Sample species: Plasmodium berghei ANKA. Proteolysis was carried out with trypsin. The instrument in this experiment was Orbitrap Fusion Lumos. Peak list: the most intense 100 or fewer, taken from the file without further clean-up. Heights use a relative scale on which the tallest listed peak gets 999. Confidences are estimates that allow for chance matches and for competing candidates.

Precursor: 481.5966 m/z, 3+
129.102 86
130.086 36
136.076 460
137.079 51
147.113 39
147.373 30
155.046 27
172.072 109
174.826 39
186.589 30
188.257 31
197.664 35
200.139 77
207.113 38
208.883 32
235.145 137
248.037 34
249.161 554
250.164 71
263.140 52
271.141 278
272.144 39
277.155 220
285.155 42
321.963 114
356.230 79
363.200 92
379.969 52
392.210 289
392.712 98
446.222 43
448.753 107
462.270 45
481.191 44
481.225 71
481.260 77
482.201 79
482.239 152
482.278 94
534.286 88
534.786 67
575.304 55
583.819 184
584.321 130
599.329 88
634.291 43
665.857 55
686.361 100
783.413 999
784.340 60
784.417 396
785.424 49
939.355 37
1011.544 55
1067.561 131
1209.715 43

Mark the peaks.
y3 363.200
y4 462.270
y5 599.329
y6 686.361
y7 783.413
y7++ 392.210
y8++ 448.753
y10 1067.561
y10++ 534.286
y11++ 583.819
b2 277.155
y11-NH3++ 575.304
a2 249.161
GN internal 172.072
YV-CO internal 235.145
YV internal 263.140
VGN internal 271.141
GNL internal 285.155
Y immonium 136.076
Y immonium iso1 137.079
a2 iso1 250.164
VGN internal iso1 272.144
y7++ iso1 392.712
y10++ iso1 534.786
y11++ iso1 584.321
y7 iso1 784.417
y7 iso2 785.424

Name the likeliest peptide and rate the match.
IYVGNLPSHVTSR (confidence 0.99)